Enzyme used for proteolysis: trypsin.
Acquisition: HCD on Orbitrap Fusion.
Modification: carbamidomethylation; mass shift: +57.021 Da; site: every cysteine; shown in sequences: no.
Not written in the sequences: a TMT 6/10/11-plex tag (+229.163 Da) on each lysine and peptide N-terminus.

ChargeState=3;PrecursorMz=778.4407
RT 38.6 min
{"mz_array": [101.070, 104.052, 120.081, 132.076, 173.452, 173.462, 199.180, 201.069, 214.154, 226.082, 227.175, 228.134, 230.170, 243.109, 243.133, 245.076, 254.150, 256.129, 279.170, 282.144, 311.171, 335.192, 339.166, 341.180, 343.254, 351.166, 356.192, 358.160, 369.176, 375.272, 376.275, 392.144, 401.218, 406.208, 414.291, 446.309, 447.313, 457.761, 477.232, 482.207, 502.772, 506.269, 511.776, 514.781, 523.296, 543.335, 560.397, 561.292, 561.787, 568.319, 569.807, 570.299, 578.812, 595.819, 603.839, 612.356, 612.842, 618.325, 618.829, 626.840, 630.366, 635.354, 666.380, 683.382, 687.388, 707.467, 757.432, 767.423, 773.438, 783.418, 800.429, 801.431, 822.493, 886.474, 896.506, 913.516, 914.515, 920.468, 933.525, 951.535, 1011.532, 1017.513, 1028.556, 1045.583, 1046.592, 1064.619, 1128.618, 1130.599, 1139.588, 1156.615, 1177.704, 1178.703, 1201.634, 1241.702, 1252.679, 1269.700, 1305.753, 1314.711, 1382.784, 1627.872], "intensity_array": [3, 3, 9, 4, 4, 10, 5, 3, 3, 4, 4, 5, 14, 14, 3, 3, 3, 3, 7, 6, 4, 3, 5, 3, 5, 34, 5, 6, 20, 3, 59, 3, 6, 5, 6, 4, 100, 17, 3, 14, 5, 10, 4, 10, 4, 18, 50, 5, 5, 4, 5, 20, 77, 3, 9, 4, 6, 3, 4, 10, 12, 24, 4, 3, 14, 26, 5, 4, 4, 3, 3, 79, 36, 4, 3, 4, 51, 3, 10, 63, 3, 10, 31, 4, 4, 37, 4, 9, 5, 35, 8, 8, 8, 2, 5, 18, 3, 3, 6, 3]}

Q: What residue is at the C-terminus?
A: Lysine, i.e. K.

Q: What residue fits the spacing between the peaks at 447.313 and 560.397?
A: Gap: 113.084 | Match: leucine or isoleucine (L/I) | Residue mass: 113.084

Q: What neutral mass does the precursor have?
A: (m/z − 1.00728) × 3 = 2332.300 Da.

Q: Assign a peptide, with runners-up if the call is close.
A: LAESGNLNQLIEDFLAK
Reliability: near certain, 99%

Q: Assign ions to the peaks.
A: 101.070: immonium Q; 120.081: immonium F; 199.180: internal LI-28; 227.175: internal LI; 228.134: internal NL; 230.170: whole tag; 243.109: internal NQ; 243.133: internal IE; 245.076: internal ED; 343.254: b1; 356.192: internal LNQ; 358.160: internal IED; 376.275: y1; 392.144: internal EDF; 414.291: b2; 447.313: y2; 543.335: b3; 560.397: y3; 612.356: b4-18; 630.366: b4; 687.388: b5; 707.467: y4; 773.438: a6; 783.418: b6-18; 801.431: b6; 822.493: y5; 896.506: b7-18; 914.515: b7; 933.525: y6-18; 951.535: y6; 1011.532: b8-17; 1028.556: b8; 1064.619: y7; 1128.618: a9; 1139.588: b9-17; 1156.615: b9; 1177.704: y8; 1178.703: y8 isotope; 1241.702: a10; 1252.679: b10-17; 1269.700: b10; 1305.753: y9; 1382.784: b11

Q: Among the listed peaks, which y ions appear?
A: y1, y2, y3, y4, y5, y6, y7, y8 and y9.

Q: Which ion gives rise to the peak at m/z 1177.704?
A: The ion y8 accounts for m/z 1177.704: the last 8 residues (LIEDFLAK), charge 1+.

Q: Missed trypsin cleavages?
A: None were missed.

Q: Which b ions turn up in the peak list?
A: b1, b2, b3, b4, b5, b6, b7, b8, b9, b10 and b11.